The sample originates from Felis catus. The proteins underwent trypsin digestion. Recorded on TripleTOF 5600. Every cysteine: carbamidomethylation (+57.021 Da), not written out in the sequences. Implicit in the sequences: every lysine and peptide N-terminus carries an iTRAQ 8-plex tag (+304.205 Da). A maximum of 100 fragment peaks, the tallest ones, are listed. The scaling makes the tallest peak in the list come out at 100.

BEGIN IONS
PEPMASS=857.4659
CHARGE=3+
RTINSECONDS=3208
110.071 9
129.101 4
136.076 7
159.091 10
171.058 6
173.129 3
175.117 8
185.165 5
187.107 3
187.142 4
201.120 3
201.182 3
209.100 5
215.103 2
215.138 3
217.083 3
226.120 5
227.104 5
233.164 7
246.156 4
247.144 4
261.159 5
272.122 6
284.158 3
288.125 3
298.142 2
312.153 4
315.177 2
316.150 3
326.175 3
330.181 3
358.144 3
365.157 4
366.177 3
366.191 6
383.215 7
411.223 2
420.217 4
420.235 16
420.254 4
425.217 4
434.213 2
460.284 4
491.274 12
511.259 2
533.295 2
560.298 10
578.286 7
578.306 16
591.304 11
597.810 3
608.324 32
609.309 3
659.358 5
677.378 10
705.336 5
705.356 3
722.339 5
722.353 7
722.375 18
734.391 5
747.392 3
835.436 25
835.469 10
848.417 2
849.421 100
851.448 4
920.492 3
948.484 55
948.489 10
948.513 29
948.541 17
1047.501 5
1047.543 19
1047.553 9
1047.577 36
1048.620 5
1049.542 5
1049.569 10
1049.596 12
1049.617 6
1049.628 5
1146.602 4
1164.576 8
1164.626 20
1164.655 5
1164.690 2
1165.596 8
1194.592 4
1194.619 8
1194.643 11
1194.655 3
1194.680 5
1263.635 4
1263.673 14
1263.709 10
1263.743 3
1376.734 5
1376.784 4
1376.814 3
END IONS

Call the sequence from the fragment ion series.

The precursor at m/z 857.4659 with charge 3+ has a neutral mass of 2569.376 Da.

y series read C-terminus first; origin at water plus a proton (19.018):
y1 175.117: +156.099 = R
y2 246.156: +71.039 = A
y3 383.215: +137.059 = H
y5 608.324: +225.109 = a gap that may be P + Q (this step gives no order)
y6 722.375: +114.051 = N
y7 835.469: +113.094 = L/I
y8 948.541: +113.072 = L/I
y9 1049.596: +101.055 = T
y10 1164.626: +115.030 = D
y12 1376.784: +212.158 = a gap that may be L/I + V (this step gives no order)
The gap from the last y ion to the whole peptide (MH+) is 1193.60, which corresponds to an unassigned stretch

Starting from a proton (1.007), the b series reads from the N-terminus:
b1 420.235: +419.228 = D with the terminal +304.21
b2 491.274: +71.039 = A
b3 578.306: +87.032 = S
b4 677.378: +99.072 = V
b5 734.391: +57.013 = G
b6 849.421: +115.030 = D
b7 948.489: +99.068 = V
b8 1047.553: +99.064 = V
b9 1194.619: +147.066 = F

From these steps alone: DASVGDVVF<gap 212.158>DTLLN<gap 225.109>HAR. Read L as L or I.

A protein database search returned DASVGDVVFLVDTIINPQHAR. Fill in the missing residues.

Gap 212.158 -> LV (212.152)
Gap 225.109 -> PQ (225.111)
Whole peptide: calculated 2569.381 Da, measured 2569.376.

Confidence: confident, 99%
Assigned peaks: imm. H = 110.071, y1 = 175.117, internal SV = 187.107, internal TI-CO = 187.142, internal HA = 209.100, internal DV = 215.103, internal TI = 215.138, internal DT = 217.083, internal FL-CO = 233.164, y2 = 246.156, internal VF = 247.144, internal FL = 261.159, internal VGD = 272.122, internal VDT = 316.150, y3-NH3 = 366.191, y3 = 383.215, b1 = 420.235, internal PQHA = 434.213, b2 = 491.274, b3-H2O = 560.298, b3 = 578.306, y5-NH3 = 591.304, y5 = 608.324, b4-H2O = 659.358, b4 = 677.378, y6-NH3 = 705.336, y6 = 722.375, b5 = 734.391, y7 = 835.469, b6 = 849.421, p-H2O^3+ = 851.448, a7 = 920.492, b7 = 948.489, y8 = 948.541, b8 = 1047.553, y9 = 1049.596, y10-H2O = 1146.602, y10 = 1164.626, b9 = 1194.619, y11 = 1263.673, y12 = 1376.784